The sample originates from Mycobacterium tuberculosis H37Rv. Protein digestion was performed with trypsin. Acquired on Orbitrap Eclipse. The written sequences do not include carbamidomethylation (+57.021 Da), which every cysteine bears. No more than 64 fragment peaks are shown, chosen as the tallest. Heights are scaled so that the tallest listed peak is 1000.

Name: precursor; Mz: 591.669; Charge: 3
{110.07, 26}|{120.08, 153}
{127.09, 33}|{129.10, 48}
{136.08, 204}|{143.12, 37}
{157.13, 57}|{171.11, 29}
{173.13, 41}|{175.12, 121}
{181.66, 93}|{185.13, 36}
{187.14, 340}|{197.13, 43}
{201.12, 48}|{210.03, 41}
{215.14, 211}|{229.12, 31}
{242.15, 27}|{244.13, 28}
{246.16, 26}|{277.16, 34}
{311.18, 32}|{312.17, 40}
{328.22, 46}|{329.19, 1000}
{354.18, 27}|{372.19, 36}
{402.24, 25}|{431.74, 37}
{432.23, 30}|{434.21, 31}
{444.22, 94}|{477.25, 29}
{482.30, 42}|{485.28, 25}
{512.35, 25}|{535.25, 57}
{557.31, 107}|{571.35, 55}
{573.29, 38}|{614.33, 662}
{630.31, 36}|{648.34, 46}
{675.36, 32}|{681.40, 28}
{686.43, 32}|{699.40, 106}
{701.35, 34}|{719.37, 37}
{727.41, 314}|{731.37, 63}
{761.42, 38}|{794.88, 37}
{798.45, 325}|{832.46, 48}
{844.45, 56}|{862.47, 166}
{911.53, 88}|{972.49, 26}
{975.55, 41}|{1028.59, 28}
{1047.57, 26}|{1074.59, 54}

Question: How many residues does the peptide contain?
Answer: 17 residues.

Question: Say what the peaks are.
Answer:
175.12	y(1)+ +R
329.19	y(3)+ +PG
444.22	y(4)+ +D
557.31	y(5)+ +I
614.33	y(6)+ +G
727.41	y(7)+ +L
798.45	y(8)+ +A
911.53	y(9)+ +L
1074.59	y(10)+ +Y
215.14	b(2)+ +TL
328.22	b(3)+ +I
571.35	b(6)+ +TAA
699.40	b(7)+ +Q
862.47	b(8)+ +Y
975.55	b(9)+ +L
312.17	y(3)-NH3+
197.13	b(2)-H2O+
482.30	b(5)-H2O+
681.40	b(7)-H2O+
844.45	b(8)-H2O+
187.14	a(2)+
143.12	int LG-CO
157.13	int LA-CO
171.11	int LG
185.13	int LA
201.12	int ID-CO
229.12	int ID
242.15	int ALG
244.13	int TAA
277.16	int YL
372.19	int TAAQ
136.08	Imm-Y

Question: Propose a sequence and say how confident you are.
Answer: TLITAAQYLALGIDPGR
How sure: 99%
Competing matches: none

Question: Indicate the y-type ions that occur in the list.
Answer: y1, y3, y4, y5, y6, y7, y8, y9 and y10.